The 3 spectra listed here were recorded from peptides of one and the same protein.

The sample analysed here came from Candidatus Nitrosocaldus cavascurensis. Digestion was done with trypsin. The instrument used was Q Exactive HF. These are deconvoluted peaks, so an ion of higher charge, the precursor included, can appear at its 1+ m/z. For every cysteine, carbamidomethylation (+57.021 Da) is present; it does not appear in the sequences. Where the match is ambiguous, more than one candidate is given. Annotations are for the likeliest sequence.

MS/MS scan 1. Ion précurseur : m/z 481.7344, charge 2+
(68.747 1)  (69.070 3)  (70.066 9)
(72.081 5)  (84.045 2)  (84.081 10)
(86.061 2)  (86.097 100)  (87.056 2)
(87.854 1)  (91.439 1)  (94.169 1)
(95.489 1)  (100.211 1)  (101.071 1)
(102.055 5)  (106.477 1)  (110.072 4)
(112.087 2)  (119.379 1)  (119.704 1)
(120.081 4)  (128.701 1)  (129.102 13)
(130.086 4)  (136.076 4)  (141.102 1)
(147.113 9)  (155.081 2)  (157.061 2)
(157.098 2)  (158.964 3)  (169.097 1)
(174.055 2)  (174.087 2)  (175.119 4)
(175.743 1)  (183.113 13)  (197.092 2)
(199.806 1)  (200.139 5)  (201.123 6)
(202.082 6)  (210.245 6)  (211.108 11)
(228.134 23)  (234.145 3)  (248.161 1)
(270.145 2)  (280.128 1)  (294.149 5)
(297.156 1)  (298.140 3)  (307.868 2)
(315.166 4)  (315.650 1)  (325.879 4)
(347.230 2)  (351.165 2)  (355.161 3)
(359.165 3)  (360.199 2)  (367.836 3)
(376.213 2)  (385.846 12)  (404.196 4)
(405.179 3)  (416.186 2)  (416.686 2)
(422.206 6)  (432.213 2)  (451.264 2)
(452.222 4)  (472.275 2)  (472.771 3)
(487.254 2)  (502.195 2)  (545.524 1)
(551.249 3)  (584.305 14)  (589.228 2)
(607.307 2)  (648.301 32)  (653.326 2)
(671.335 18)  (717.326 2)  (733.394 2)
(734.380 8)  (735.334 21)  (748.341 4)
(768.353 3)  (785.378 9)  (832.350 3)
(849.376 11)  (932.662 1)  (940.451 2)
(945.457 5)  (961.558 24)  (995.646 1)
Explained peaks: 70.066 = Imm-P | 84.045 = Imm-E-H2O | 84.081 = Imm-K-NH3 | 86.097 = Imm-L/I | 87.056 = Imm-N | 101.071 = Imm-Q | 102.055 = Imm-E | 129.102 = y1-H2O | 130.086 = y1-NH3 | 147.113 = y1 | 174.087 = internal-NS-CO | 200.139 = a2 | 202.082 = internal-NS | 211.108 = b2-NH3 | 228.134 = b2 | 294.149 = y2 | 297.156 = b3-H2O | 298.140 = b3-NH3 | 315.166 = b3 | 315.650 = y5-H2O(2+) | 355.161 = internal-PEQ | 359.165 = y6-H2O(2+) | 404.196 = y3-H2O | 405.179 = y3-NH3 | 416.186 = y7-H2O(2+) | 422.206 = y3 | 487.254 = y4-CH4SO | 502.195 = internal-PEQM(+15.99) | 551.249 = y4 | 584.305 = y5-CH4SO | 648.301 = y5 | 671.335 = y6-CH4SO | 717.326 = y6-H2O | 735.334 = y6 | 785.378 = y7-CH4SO | 832.350 = y7-NH3 | 849.376 = y7
Matches:
#1 INSPEQM(+15.99)K: 99%

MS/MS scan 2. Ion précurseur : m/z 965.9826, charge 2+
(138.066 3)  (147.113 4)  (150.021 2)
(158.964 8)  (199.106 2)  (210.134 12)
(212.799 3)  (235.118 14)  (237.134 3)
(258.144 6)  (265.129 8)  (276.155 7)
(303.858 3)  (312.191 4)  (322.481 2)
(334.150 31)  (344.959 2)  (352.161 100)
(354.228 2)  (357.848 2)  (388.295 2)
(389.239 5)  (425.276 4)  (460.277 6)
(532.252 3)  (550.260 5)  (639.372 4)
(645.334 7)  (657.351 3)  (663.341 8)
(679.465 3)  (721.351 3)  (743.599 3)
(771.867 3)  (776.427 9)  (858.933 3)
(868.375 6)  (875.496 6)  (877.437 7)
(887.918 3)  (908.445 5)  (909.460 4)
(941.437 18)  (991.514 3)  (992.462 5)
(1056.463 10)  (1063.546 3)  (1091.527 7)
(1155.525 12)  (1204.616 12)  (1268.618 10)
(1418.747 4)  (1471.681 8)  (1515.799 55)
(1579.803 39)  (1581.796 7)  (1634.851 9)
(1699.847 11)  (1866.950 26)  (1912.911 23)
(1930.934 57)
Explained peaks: 147.113 = y1 | 199.106 = internal-PT | 235.118 = internal-HP | 237.134 = internal-VH | 258.144 = y2-H2O | 276.155 = y2 | 312.191 = internal-PTI | 334.150 = b3-H2O | 352.161 = b3 | 389.239 = y3 | 425.276 = internal-PTII | 460.277 = y4 | 532.252 = b5-H2O | 550.260 = b5 | 639.372 = internal-PTIIVD | 645.334 = b6-H2O | 657.351 = y6-CH4SO | 663.341 = b6 | 721.351 = y6 | 771.867 = b14(2+) | 776.427 = b7 | 858.933 = y15(2+) | 875.496 = b8 | 877.437 = y8-CH4SO | 941.437 = y8 | 992.462 = y9-CH4SO | 1056.463 = y9 | 1091.527 = y10-CH4SO | 1155.525 = y10 | 1204.616 = y11-CH4SO | 1268.618 = y11 | 1418.747 = y13-CH4SO | 1471.681 = b13 | 1515.799 = y14-CH4SO | 1579.803 = y14 | 1699.847 = y15-NH3
Matches:
#1 DVHPTIIVDGYNM(+15.99)ALEK: 99%

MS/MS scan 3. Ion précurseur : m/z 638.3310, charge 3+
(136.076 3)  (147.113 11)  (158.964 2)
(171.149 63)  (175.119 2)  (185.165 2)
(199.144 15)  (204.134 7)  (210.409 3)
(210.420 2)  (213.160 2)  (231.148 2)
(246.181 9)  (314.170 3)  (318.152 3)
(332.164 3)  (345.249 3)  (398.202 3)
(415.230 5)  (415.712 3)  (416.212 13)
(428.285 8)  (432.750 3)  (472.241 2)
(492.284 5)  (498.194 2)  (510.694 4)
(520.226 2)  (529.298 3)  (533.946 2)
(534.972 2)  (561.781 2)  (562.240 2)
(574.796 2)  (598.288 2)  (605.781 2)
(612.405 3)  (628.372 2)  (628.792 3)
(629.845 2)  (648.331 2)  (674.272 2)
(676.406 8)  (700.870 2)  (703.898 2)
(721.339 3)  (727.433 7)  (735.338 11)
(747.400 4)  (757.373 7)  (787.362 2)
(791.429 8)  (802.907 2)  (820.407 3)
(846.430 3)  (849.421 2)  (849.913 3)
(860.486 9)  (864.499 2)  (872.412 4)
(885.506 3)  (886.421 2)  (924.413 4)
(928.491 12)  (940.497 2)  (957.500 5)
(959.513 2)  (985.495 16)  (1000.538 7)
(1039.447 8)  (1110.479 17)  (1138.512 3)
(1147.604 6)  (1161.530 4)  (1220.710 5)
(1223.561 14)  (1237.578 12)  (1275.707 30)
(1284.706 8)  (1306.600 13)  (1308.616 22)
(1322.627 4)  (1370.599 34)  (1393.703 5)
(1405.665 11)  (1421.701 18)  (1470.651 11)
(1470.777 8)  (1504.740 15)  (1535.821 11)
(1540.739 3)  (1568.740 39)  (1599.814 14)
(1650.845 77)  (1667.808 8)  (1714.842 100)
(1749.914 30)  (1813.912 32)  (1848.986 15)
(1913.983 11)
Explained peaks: 147.113 = y1 | 171.149 = a2 | 199.144 = b2 | 246.181 = y2 | 314.170 = b3 | 332.164 = internal-AIM(+15.99) | 345.249 = y3 | 428.285 = y4-CH4SO | 492.284 = y4 | 533.946 = y14(3+) | 561.781 = b10(2+) | 612.405 = y6-CH4SO | 676.406 = y6 | 727.433 = y7-CH4SO | 791.429 = y7 | 872.412 = b8 | 928.491 = y8 | 957.500 = a9 | 985.495 = b9 | 1220.710 = y11-CH4SO | 1237.578 = b11 | 1284.706 = y11 | 1308.616 = b12 | 1393.703 = a13 | 1421.701 = b13 | 1470.777 = y13 | 1504.740 = b14-CH4SO | 1535.821 = y14-CH4SO | 1540.739 = a14 | 1568.740 = b14 | 1599.814 = y14 | 1650.845 = y15-CH4SO | 1667.808 = b15 | 1714.842 = y15 | 1749.914 = y16-CH4SO | 1813.912 = y16
Matches:
#1 VVDEADRSIHDAIM(+15.99)VVK: 99%

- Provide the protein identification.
  Thermosome subunit (ths, A0A2K5ANY4).

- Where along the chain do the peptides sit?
  DVHPTIIVDGYNMALEK (123-139), INSPEQMK (264-271), VVDEADRSIHDAIMVVK (388-404).

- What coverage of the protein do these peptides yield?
  42 of 556 residues, which is 8%.